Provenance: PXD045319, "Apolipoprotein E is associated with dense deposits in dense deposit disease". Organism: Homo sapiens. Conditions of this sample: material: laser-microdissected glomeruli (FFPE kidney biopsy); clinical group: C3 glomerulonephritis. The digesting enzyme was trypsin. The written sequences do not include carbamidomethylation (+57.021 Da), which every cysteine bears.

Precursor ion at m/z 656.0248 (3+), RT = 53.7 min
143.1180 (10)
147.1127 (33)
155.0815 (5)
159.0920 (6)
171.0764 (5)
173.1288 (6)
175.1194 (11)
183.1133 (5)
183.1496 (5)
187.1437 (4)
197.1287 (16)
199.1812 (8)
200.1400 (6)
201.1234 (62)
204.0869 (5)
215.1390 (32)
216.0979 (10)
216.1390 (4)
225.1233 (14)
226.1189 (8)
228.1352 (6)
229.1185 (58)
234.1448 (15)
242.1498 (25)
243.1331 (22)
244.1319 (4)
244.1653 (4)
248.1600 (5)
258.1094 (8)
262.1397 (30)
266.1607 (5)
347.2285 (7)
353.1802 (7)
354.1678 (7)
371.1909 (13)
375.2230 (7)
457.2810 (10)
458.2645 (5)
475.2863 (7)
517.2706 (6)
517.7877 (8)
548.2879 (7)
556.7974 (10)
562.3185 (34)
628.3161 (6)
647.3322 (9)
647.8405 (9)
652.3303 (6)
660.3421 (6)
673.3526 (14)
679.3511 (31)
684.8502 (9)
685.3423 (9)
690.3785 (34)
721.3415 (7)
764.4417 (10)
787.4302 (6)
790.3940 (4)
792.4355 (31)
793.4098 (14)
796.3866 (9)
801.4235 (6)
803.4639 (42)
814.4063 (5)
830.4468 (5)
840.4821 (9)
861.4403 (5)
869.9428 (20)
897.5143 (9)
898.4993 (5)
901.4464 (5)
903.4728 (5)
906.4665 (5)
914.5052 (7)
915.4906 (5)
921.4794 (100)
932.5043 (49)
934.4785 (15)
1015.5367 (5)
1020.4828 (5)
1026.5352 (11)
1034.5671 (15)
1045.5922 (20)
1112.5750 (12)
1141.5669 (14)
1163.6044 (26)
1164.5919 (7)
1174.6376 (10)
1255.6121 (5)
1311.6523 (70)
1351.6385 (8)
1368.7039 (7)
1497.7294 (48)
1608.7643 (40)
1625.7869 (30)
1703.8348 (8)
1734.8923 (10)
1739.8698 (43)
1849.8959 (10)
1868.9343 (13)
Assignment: VAGDLHKAQ[Deamidated]QSLELIQSK
Posterior probability: 45%
Precursor neutral mass: 1965.053 Da
Matched peaks: 147.1127 y(1) | 234.1448 y(2) | 475.2863 y(4) | 1045.5922 y(9) | 1174.6376 y(10) | 228.1352 b(3) | 792.4355 b(8) | 921.4794 b(9) | 457.2810 y(4)-H2O | 458.2645 y(4)-NH3 | 903.4728 b(9)-H2O | 143.1180 a(2) | 200.1400 a(3) | 764.4417 a(8)